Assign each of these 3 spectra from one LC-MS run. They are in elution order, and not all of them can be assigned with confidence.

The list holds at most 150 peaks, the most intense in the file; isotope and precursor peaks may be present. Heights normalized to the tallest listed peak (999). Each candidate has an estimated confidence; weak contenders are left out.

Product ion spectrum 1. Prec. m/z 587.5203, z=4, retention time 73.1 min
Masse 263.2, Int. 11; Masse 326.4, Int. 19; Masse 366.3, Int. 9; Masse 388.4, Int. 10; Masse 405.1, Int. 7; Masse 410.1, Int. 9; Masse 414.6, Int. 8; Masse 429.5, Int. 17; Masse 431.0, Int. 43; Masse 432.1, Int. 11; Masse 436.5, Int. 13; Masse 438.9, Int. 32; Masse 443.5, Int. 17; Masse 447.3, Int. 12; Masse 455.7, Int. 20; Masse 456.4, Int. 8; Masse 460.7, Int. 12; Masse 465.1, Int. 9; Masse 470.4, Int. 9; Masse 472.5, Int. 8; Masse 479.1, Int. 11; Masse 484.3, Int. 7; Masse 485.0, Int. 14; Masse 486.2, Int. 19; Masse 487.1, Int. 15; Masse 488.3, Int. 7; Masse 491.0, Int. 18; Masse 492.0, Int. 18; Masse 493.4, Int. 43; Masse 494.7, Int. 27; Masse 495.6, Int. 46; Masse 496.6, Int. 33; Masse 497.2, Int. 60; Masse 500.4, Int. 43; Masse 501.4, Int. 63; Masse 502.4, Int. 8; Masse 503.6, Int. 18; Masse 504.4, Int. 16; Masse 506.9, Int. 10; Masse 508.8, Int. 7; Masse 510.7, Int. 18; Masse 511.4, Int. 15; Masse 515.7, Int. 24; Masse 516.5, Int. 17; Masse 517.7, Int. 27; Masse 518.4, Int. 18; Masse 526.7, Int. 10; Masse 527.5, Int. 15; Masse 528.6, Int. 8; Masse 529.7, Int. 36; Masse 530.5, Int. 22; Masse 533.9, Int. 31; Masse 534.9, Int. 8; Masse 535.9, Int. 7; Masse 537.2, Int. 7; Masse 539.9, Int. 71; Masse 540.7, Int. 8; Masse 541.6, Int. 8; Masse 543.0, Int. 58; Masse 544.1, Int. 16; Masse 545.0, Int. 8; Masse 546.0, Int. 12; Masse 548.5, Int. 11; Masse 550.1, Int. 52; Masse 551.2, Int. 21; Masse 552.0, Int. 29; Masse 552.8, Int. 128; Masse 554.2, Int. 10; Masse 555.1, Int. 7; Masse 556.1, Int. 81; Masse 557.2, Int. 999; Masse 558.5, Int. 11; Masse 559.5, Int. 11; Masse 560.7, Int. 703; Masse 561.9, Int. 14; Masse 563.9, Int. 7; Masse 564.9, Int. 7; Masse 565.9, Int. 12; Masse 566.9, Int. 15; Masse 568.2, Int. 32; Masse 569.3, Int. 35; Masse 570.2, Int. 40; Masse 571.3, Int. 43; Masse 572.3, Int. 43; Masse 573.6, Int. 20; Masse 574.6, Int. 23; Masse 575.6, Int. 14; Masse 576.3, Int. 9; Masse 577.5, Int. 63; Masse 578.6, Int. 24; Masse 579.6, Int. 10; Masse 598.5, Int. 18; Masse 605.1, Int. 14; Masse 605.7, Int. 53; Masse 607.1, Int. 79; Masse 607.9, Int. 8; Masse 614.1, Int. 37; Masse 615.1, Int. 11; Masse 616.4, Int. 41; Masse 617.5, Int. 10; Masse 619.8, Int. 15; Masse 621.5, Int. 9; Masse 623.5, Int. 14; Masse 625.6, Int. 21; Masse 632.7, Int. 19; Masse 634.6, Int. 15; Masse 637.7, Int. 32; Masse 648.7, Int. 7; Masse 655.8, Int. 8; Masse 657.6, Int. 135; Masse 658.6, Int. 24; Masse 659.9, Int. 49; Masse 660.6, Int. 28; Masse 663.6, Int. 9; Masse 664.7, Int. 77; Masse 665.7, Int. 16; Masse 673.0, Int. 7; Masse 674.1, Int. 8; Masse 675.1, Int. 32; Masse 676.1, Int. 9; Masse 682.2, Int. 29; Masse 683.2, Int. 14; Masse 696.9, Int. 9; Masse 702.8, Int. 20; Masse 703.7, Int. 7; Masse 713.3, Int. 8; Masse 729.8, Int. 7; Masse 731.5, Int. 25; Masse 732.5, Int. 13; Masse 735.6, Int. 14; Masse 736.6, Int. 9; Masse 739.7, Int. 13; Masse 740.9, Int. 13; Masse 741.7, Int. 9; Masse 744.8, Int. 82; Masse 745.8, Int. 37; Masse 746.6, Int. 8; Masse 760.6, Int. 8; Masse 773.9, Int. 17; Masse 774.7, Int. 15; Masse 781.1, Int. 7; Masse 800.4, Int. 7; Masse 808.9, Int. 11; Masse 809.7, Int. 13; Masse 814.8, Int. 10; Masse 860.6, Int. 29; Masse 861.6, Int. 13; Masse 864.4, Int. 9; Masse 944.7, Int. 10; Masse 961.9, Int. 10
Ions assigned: 568.2 b9++, 616.4 b5+, 617.5 b5+ 13C, 657.6 y11++, 731.5 b6+, 732.5 b6+ 13C, 744.8 y12++
Best candidate: KC[Carbamidomethyl]VDIDEC[Propionamide]TQVQHLC[Carbamidomethyl]SQGR, highly likely, 90%

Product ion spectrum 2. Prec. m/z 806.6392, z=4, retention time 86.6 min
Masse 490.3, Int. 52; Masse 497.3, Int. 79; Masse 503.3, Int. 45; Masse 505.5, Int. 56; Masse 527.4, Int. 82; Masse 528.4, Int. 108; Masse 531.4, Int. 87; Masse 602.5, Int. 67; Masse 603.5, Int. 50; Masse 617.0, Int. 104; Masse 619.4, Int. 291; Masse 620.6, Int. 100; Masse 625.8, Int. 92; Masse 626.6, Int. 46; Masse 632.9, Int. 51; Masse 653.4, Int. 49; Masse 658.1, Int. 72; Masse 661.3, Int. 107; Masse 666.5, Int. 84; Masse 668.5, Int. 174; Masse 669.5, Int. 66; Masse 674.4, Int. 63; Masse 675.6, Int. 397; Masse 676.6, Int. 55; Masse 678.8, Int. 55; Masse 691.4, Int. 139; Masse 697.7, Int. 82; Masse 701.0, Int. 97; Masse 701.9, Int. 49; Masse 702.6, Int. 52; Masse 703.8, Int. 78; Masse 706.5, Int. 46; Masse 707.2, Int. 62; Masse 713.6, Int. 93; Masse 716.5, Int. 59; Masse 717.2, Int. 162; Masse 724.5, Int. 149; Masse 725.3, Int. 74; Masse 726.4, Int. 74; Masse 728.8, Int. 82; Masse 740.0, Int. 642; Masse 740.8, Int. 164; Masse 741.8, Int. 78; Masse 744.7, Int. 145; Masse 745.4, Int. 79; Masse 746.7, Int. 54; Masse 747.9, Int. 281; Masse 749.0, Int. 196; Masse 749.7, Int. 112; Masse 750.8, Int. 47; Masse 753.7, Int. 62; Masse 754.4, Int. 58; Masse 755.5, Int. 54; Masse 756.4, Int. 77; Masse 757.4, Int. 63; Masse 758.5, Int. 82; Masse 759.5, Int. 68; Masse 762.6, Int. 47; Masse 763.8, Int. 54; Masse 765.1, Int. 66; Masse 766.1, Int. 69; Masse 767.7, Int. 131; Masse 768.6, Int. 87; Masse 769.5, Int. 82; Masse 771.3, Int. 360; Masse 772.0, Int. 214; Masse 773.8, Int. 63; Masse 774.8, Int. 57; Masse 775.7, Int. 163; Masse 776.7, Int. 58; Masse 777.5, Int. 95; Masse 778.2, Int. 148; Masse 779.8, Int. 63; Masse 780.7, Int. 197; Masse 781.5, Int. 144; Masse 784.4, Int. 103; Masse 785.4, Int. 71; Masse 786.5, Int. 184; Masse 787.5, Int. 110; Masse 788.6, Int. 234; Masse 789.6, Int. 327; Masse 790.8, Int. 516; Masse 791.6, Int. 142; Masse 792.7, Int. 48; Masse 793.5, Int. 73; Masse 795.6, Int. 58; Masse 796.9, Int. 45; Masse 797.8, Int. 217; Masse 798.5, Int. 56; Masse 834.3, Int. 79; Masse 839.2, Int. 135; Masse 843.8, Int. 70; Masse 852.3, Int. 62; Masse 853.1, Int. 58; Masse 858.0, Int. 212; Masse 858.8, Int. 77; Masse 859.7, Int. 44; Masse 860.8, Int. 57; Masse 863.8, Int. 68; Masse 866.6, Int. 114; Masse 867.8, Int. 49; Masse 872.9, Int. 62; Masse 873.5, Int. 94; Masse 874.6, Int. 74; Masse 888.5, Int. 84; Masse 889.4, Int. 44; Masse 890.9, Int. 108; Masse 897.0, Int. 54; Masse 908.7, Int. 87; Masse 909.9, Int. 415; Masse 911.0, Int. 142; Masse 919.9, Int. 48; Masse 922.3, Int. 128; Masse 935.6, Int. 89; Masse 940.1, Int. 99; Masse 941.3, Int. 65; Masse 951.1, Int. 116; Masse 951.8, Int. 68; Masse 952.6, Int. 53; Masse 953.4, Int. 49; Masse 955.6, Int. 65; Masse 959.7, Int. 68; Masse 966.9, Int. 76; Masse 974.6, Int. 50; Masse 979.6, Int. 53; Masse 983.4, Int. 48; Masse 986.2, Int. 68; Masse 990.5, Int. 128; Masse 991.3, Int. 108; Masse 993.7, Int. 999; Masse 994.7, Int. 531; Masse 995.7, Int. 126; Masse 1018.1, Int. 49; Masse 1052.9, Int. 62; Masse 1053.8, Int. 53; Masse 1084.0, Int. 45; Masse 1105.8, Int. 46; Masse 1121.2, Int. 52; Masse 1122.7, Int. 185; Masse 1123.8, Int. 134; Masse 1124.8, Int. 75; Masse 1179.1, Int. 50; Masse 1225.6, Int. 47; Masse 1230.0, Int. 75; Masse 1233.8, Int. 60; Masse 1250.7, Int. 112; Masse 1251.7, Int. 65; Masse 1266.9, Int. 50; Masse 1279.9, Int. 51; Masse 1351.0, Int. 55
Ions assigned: 497.3 b4+, 531.4 y4+, 653.4 b6+, 668.5 y5+, 669.5 y5+ 13C, 724.5 b7+ or b20+++, 866.6 y7+, 867.8 y7+ 13C, 873.5 b16++, 909.9 y25+++, 922.3 y16++ or b17++, 990.5 y17++
Best candidate: DDEHGVASM[Oxidation]VSVHVEHPQEASVVVHQVER picked at isotope +1, highly likely, 85%; else DDEHGVASM[Oxidation]VSVHVEHPQ[Deamidated]EASVVVHQVER, less likely, 10%
The 1 Da shift has two readings: isotope or deamidation.

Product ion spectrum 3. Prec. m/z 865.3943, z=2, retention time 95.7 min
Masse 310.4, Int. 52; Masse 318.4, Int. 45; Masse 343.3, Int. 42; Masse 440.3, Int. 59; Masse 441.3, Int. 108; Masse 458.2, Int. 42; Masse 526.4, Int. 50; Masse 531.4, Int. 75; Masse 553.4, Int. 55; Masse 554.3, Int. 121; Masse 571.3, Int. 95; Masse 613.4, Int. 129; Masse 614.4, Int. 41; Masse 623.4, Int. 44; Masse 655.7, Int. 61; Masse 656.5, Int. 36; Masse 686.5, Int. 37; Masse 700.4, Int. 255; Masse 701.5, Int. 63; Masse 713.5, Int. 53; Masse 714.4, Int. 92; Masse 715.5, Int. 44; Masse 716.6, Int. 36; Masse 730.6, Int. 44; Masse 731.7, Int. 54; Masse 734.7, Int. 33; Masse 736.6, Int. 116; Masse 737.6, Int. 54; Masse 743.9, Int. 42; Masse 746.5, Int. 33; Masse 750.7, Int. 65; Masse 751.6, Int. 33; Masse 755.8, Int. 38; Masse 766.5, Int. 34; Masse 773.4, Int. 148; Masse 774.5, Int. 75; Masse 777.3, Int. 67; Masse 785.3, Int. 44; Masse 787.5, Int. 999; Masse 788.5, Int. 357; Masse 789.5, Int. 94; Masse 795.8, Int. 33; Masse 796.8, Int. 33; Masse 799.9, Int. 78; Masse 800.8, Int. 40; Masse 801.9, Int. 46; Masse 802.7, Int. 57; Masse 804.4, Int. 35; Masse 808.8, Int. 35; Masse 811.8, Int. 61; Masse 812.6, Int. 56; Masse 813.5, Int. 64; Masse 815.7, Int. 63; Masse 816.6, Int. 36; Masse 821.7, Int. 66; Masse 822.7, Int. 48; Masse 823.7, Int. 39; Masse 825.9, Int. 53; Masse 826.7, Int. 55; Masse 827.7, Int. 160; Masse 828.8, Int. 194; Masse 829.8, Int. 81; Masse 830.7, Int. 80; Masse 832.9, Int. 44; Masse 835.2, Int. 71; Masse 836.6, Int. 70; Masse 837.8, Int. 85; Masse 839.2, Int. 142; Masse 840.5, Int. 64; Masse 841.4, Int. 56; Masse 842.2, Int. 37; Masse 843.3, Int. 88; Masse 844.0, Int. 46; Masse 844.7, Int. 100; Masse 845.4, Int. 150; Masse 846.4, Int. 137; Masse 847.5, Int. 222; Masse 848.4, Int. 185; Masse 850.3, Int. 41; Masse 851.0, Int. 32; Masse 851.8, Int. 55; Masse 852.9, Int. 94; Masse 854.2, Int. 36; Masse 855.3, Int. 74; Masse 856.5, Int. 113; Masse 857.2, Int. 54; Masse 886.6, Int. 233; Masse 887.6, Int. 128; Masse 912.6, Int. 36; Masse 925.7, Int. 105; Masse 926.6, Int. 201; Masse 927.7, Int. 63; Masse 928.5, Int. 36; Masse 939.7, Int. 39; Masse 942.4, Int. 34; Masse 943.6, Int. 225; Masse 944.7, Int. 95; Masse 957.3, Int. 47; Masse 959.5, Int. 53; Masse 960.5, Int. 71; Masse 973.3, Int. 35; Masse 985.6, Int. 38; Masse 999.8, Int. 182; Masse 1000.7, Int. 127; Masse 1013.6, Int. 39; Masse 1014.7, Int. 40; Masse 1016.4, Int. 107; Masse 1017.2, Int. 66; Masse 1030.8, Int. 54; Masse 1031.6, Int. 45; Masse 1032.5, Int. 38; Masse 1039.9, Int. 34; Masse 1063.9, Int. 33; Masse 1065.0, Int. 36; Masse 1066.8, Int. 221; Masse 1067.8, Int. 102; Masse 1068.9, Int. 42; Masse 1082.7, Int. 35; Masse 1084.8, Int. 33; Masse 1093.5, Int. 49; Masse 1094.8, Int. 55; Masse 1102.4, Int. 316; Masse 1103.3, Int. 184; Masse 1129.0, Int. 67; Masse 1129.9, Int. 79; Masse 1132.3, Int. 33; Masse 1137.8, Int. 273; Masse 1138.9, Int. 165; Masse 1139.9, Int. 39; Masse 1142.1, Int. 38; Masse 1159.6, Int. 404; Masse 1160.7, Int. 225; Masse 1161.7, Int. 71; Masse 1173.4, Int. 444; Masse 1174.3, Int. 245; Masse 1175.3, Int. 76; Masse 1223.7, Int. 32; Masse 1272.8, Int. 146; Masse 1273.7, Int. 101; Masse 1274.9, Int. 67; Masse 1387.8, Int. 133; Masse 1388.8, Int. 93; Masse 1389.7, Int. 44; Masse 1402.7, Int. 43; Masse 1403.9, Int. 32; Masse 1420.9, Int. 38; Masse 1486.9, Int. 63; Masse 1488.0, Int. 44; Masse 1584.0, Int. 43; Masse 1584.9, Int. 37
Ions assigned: 310.4 y2+, 343.3 b3+, 440.3 b4-H2O+, 441.3 b4-NH3+, 553.4 b5-H2O+, 554.3 b5-NH3+, 571.3 b5+, 613.4 y4+, 614.4 y4+ 13C, 700.4 y5+, 701.5 y5+ 13C, 713.5 b6-H2O+, 714.4 b6-NH3+, 715.5 b6-NH3+ 13C, 787.5 y6+, 788.5 y6+ 13C, 844.7 b7+, 856.5 precursor-H2O++, 886.6 y7+, 887.6 y7+ 13C, 925.7 b8-H2O+, 926.6 b8-NH3+, 927.7 b8-NH3+ 13C, 943.6 b8+, 944.7 b8+ 13C, 999.8 y8+, 1000.7 y8+ 13C, 1013.6 b9-NH3+, 1159.6 y9+, 1160.7 y9+ 13C, 1272.8 y10+, 1387.8 y11+, 1388.8 y11+ 13C, 1402.7 b12-H2O+, 1403.9 b12-H2O+ 13C, 1420.9 b12+, 1486.9 y12+, 1488.0 y12+ 13C
Best candidate: QDVDLC[Carbamidomethyl]LVSSC[Propionamide]EYK, more likely than not, 75%

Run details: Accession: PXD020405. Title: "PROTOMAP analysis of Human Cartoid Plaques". Species of origin: Homo sapiens. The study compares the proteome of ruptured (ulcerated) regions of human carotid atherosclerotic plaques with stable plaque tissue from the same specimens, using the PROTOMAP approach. Sample details: material: carotid atherosclerotic plaque tissue; clinical group: carotid atherosclerosis; method: SDS-PAGE in-gel tryptic digest, label-free LC-MS/MS; fraction: gel band 2. The proteins had been digested by trypsin. These are CID spectra. Fragment m/z values are accurate only to about 0.5.